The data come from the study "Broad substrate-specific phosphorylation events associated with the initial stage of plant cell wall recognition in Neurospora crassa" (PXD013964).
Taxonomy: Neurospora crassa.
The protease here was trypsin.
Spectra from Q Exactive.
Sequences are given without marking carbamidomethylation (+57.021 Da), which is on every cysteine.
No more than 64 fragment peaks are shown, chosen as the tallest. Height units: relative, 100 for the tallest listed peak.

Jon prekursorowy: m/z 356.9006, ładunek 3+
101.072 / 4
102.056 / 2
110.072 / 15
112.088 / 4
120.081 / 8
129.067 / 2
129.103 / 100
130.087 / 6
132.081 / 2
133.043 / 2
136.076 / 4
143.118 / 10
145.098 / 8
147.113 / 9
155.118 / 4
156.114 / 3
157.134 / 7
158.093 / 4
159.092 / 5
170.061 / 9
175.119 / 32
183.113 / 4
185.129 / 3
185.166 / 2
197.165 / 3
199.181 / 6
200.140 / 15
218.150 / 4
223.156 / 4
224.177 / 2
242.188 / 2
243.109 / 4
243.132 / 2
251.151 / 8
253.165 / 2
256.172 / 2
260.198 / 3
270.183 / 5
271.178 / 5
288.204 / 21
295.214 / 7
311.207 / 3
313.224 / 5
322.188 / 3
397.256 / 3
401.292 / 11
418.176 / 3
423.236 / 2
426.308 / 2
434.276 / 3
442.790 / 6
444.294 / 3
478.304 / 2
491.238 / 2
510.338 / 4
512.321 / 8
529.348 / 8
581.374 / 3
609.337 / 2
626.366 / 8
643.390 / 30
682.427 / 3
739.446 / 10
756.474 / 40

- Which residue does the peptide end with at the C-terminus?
  That is arginine (R).

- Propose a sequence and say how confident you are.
  LAKLNQILR (fairly high) or LAKLNQLLR (very low)
Leucine and isoleucine cannot be told apart here.

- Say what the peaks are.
  immonium Q at 101.07, immonium R-NH3 at 112.09, a2 at 157.13, y1-NH3 at 158.09, y1 at 175.12, b2 at 185.13, int AK at 200.14, int KL at 242.19, int NQ at 243.11, y2-NH3 at 271.18, y2 at 288.20, b3-H2O at 295.21, b3 at 313.22, y3 at 401.29, b4 at 426.31, y7-NH3++ at 434.28, y7++ at 442.79, y8++ at 478.30, y4-NH3 at 512.32, y4 at 529.35, y5-NH3 at 626.37, y5 at 643.39, y6-NH3 at 739.45, y6 at 756.47

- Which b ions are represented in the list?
  b2, b3 and b4.

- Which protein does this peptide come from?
  Enolase (emp-7, Q7RV85), residues 408 to 416 (shared; other genes: 1).

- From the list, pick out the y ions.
  y1, y2, y3, y4, y5, y6, y7 and y8.

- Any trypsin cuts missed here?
  1 found, after K3.